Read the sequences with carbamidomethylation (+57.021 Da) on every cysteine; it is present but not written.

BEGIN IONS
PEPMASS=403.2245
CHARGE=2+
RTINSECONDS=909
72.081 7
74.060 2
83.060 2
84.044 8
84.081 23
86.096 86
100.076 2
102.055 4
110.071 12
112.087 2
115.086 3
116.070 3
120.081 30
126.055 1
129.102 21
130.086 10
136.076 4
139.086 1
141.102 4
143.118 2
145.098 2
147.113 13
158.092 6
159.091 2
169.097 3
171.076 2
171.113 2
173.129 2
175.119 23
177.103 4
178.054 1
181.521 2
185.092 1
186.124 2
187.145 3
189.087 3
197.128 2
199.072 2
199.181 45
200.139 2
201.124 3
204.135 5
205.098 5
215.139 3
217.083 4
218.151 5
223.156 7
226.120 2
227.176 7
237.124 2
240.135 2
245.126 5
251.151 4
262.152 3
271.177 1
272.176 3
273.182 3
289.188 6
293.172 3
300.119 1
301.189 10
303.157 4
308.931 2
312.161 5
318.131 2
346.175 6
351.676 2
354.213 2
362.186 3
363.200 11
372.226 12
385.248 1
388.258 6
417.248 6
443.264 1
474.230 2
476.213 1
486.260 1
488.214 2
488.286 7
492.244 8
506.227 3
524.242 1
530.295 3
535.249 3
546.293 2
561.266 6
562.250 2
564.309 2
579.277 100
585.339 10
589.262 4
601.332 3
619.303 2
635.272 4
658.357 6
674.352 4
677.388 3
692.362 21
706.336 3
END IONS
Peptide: LLSETSR [0.99]
Modifications: none | Molecular formula: C33H60N10O13 | Theoretical neutral mass: 804.4341 Da | Error: +0.4 ppm | Explained intensity: 53% | Cleavages seen: 6 of 6 | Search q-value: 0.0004 | Protein's organism: Pisum sativum | Observed mass: 804.434 Da | Residues the ladder does not order: none
Labelled peaks:
ion	m/z
y1	175.119
y2	262.152
y3	363.200
y4	492.244
y5	579.277
y6	692.362
b2	227.176
y1-NH3	158.092
y2-NH3	245.126
y3-NH3	346.175
y4-H2O	474.230
y5-H2O	561.266
y5-NH3	562.250
y6-H2O	674.352
a2	199.181
int TS-H2O	171.076
int LS-CO	173.129
int TS	189.087
int SE-H2O	199.072
int LS	201.124
int SE	217.083
int SET-H2O	300.119
int SET	318.131
immonium T	74.060
immonium E-H2O	84.044
immonium L/I	86.096
immonium E	102.055
immonium R-NH3	112.087
Apparently also in the isolation window: FGASAPAGK/2 at m/z 403.21, with y1 147.113, y2 204.135, b2 205.098, y4 372.226, y5 443.264, y6 530.295, y7 601.332, y8 658.357

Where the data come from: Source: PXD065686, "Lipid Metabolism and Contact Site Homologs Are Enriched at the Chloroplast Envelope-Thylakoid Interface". The specimen is from Lathyrus oleraceus. Recorded for this sample: material: chloroplast membrane fraction; extract: sucrose gradient membrane fraction, in-gel tryptic digest. Cleaved with trypsin. For these measurements the instrument was Orbitrap Eclipse.